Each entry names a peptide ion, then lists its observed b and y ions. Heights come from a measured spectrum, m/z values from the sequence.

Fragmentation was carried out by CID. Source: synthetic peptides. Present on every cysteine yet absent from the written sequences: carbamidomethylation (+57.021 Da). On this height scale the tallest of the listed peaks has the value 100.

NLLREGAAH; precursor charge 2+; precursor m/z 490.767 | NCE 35
156.077: 20 y1
227.114: 8 y2
228.134: 5 b2
242.611: 1 y5^2
298.151: 4 y3
341.218: 4 b3
342.195: 1 b6^2
355.172: 4 y4
377.714: 12 b7^2
413.233: 11 b8^2
433.746: 10 y8^2
484.215: 4 y5
497.319: 2 b4
626.362: 7 b5
640.316: 10 y6
683.383: 6 b6
753.400: 26 y7
754.421: 24 b7
825.458: 100 b8

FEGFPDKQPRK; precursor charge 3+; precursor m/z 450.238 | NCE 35
277.118: 13 b2
328.714: 9 y5^2
334.140: 1 b3
400.267: 2 y3
434.754: 7 y7^2
481.208: 1 b4
508.288: 2 y8^2
528.325: 4 y4
536.799: 100 y9^2
601.801: 9 b10^2
693.288: 2 b6

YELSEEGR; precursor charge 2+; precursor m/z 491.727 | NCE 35
232.140: 5 y2
293.113: 56 b2
345.674: 3 y6^2
361.183: 7 y3
406.197: 13 b3
577.258: 38 y5
622.272: 2 b5
690.342: 100 y6
751.314: 2 b6
819.384: 4 y7

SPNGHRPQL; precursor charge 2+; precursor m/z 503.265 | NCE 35
185.092: 10 b2
260.160: 3 y2
299.135: 3 b3
325.690: 12 y5^2
354.201: 19 y6^2
356.156: 10 b4
357.213: 52 y3
411.222: 100 y7^2
437.718: 83 b8^2
459.749: 81 y8^2
493.215: 12 b5
513.314: 46 y4
649.316: 65 b6
650.373: 58 y5
707.395: 81 y6
746.369: 2 b7
821.438: 34 y7
874.428: 1 b8

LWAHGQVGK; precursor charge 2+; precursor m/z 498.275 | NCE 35
204.134: 5 y2
254.637: 4 b4^2
300.171: 33 b2
303.203: 4 y3
313.174: 8 y6^2
348.693: 20 y7^2
371.208: 7 b3
431.261: 2 y4
441.733: 35 y8^2
488.283: 29 y5
508.267: 6 b4
565.288: 2 b5
625.342: 39 y6
693.347: 5 b6
696.379: 100 y7
792.415: 12 b7
849.437: 6 b8
882.458: 3 y8

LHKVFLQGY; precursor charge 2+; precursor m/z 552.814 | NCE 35
182.081: 7 y1
239.103: 10 y2
251.150: 62 b2
367.161: 13 y3
369.737: 3 b6^2
379.245: 9 b3
433.766: 29 b7^2
462.277: 15 b8^2
478.314: 21 b4
480.245: 12 y4
496.272: 100 y8^2
625.382: 22 b5
627.314: 11 y5
726.382: 12 y6
738.466: 28 b6
854.477: 96 y7
866.525: 15 b7
923.546: 3 b8
991.536: 2 y8

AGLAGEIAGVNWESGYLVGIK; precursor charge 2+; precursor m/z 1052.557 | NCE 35
317.218: 7 y3
416.287: 4 y4
499.251: 6 b6
529.371: 6 y5
612.335: 10 b7
683.372: 14 b8
692.434: 3 y6
711.375: 2 y13^2
740.394: 6 b9
746.893: 1 y14^2
749.456: 7 y7
803.435: 1 y15^2
836.488: 21 y8
839.462: 32 b10
896.467: 2 y17^2
931.986: 3 y18^2
953.505: 9 b11
965.530: 16 y9
988.528: 4 y19^2
1017.039: 1 y20^2
1139.584: 7 b12
1151.609: 18 y10
1265.652: 100 y11
1268.627: 10 b13
1355.659: 5 b14
1364.721: 19 y12
1412.680: 2 b15
1421.742: 81 y13
1492.779: 50 y14
1575.744: 6 b16
1605.864: 13 y15
1688.828: 5 b17
1734.906: 1 y16
1787.896: 19 b18
1791.928: 3 y17
1844.918: 1 b19
1958.002: 3 b20

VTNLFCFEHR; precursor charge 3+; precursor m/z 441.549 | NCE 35
201.123: 7 b2
312.178: 2 y2
374.663: 3 y5^2
428.250: 2 b4
448.198: 2 y6^2
504.740: 8 y7^2
561.761: 100 y8^2
588.289: 3 y4
612.285: 44 y9^2